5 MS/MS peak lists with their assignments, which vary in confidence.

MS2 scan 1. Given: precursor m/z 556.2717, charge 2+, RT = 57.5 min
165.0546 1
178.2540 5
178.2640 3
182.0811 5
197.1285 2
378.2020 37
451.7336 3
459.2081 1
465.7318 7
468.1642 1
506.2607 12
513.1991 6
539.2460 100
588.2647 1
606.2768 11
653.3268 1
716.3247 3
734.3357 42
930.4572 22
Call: VTEEFQPVY (almost certain)
Residues whose order the peaks leave open: V1-E4, P7-V8
Peak labels:
y1	182.08
internal-PV	197.13
y3	378.20
b4	459.21
y4	506.26
b5-H2O	588.26
b5	606.28
y5	653.33
b6-H2O	716.32
b6	734.34
b8	930.46

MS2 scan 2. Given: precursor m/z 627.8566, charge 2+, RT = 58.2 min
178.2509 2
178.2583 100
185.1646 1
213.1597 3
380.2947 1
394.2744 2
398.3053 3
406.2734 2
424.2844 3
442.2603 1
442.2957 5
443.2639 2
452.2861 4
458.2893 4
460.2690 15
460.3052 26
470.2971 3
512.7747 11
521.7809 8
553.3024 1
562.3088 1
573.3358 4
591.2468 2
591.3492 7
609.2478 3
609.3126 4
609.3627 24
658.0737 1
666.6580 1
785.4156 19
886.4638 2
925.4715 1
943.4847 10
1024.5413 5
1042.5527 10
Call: IVVGTPGRLDDL (highly likely)
Residues whose order the peaks leave open: I1-V2, P6-D11
Peak labels:
a2	185.16
b2	213.16
b5-H2O	452.29
b5	470.30
y10-H2O++	512.77
y10++	521.78
b11-H2O++	553.30
b11++	562.31
y7	785.42
y8	886.46
y9-H2O	925.47
y9	943.48
y10-H2O	1024.54
y10	1042.55

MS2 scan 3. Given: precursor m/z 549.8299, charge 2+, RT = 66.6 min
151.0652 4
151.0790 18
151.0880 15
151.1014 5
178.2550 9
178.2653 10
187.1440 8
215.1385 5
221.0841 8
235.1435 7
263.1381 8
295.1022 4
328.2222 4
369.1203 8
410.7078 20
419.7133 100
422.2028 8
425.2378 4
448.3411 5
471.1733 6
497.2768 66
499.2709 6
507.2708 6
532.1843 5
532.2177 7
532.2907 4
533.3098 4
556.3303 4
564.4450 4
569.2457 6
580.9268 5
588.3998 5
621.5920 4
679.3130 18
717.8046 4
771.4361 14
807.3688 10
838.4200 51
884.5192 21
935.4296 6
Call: TLIDLPGITR (more likely than not); alternatively TIIDLPGITR (less likely)
Peak labels (best match):
a2	187.14
b2	215.14
b3	328.22
b4-H2O	425.24
b5	556.33
y7	771.44
y8	884.52

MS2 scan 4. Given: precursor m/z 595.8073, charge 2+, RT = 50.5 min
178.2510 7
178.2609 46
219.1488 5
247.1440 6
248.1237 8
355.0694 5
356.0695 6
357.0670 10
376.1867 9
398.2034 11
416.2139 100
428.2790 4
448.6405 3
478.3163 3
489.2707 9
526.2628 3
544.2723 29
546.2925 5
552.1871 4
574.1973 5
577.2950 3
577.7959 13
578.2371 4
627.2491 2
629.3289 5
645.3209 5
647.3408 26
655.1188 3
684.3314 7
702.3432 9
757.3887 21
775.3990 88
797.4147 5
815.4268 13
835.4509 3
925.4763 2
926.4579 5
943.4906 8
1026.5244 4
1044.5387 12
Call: FVELGTQPATQ (almost certain)
Residues whose order the peaks leave open: F1-V2, P8-A9
Peak labels:
a2	219.15
b2	247.14
y2	248.12
b3	376.19
y4-H2O	398.20
y4	416.21
b4	489.27
y5-H2O	526.26
y5	544.27
b5	546.29
b6-H2O	629.33
y6	645.32
b6	647.34
y7-H2O	684.33
y7	702.34
b7-H2O	757.39
b7	775.40
y8-H2O	797.41
y8	815.43
b9-H2O	925.48
b9-NH3	926.46
b9	943.49
b10-H2O	1026.52
b10	1044.54

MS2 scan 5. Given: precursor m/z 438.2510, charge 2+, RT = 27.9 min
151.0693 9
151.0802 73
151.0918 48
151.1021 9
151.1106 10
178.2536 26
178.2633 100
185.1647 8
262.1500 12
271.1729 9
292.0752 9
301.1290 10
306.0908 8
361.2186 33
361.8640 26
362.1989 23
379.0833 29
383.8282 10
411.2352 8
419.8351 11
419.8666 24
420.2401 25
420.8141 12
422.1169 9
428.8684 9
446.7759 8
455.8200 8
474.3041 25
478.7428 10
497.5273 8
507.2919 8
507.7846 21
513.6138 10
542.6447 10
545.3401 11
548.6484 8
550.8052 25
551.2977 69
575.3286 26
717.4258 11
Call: ASATALVSR (highly likely)
Residues whose order the peaks leave open: A1-S2, A3-T4, S8-R9
Peak labels:
y2	262.15
y3	361.22
y4	474.30
y5	545.34
y7	717.43

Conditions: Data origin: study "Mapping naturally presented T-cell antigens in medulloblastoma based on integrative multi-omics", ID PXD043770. In terms of species, the sample is from Homo sapiens. Tissue lysed in CHAPS buffer; HLA-I (W6/32) and HLA-II (Tü39/L243) immunoaffinity purification, TFA elution, ultrafiltration; some ZipTip C18 desalted, others direct injection; label-free DDA on Orbitrap Fusion Lumos. Which protease was used? None; the peptides were measured undigested. Instrument: Orbitrap Fusion Lumos; fragmentation: CID.